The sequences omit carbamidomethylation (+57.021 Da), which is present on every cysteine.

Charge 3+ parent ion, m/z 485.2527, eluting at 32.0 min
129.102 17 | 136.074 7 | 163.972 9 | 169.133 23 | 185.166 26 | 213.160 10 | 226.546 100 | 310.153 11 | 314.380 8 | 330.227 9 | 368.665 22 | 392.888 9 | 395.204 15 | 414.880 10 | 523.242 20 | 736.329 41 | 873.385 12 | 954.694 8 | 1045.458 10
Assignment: LVPVTAHPEDGYR
Estimated confidence: very likely, 90%
Bond coverage: 5 of 12; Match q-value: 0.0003; Protein: Aminotransferase (Ferpe_1560, H9UDN4); Residues: 138-150; Taxon: Fervidobacterium pennivorans; Precursor neutral mass: 1452.736 Da
What each peak is: imm Y at 136.074, a2+ at 185.166, b2+ at 213.160, int. TAH at 310.153, y6++ at 368.665, y3+ at 395.204, y9++ at 523.242, y6+ at 736.329, y7+ at 873.385, y9+ at 1045.458

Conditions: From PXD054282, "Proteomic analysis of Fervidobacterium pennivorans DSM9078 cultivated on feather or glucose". Sample origin: Fervidobacterium pennivorans DSM 9078. Sample conditions: strain: DSM 9078; genome: CP003260. Enzyme used for proteolysis: trypsin. The instrument used was Orbitrap Exploris 480.